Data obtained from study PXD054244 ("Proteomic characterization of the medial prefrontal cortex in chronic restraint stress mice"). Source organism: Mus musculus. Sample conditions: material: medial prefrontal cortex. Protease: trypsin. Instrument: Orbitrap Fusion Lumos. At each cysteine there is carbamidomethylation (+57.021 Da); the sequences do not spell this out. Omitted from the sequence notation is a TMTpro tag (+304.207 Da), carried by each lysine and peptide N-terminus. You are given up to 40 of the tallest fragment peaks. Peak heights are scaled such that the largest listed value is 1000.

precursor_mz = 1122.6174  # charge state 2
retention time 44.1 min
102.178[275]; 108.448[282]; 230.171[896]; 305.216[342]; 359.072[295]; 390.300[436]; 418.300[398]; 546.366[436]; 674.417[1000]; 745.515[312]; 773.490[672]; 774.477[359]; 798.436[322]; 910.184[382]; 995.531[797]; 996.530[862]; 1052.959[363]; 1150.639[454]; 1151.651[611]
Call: LQQVTFEVPTCEGK
Confidence: probable, 90%
PTMs: only the fixed ones | Molecular formula: C87[13C]14H164N20[15N]4O30S | Monoisotopic mass: 2243.2117 Da | Precursor mass error: +3.8 ppm | Intensity explained: 63% | Source protein: Synaptoporin (Synpr, Q8BGN8) | Protein positions: 51-64 | Species: Mus musculus | Precursor neutral mass: 2243.220 Da
Peak identities:
| m/z | ion |
|---|---|
| 305.22 | cleaved tag |
| 390.30 | a1 |
| 418.30 | b1 |
| 546.37 | b2 |
| 674.42 | b3 |
| 773.49 | b4 |
| 995.53 | y6 |
| 996.53 | y6 M+1 |
| 1150.64 | b7 |
| 1151.65 | b7 M+1 |